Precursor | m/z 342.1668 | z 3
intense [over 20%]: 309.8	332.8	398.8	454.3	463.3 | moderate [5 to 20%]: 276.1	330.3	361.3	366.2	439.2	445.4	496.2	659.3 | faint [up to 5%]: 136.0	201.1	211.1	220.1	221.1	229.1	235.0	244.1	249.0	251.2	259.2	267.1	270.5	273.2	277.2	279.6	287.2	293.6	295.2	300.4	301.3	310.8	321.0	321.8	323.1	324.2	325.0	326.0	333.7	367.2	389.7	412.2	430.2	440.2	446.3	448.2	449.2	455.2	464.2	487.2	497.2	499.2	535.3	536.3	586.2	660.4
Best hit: VEHYGYTR - 0.99
PTMs: none | Matched intensity: 64% | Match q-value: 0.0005
Fragment annotation: {"276.1": "y2", "439.2": "y3", "496.2": "y4", "659.3": "y5", "330.3": "y5++", "398.8": "y6++", "463.3": "y7++", "366.2": "b3", "454.3": "y7-H2O++", "201.1": "a2", "136.0": "immonium Y", "367.2": "b3 iso1", "440.2": "y3 iso1", "497.2": "y4 iso1", "660.4": "y5 iso1"}

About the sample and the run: Digestion protease: trypsin. Tandem mass spectra were obtained on LTQ Orbitrap Velos by means of CID fragmentation. Fragment tolerance: 0.5 m/z.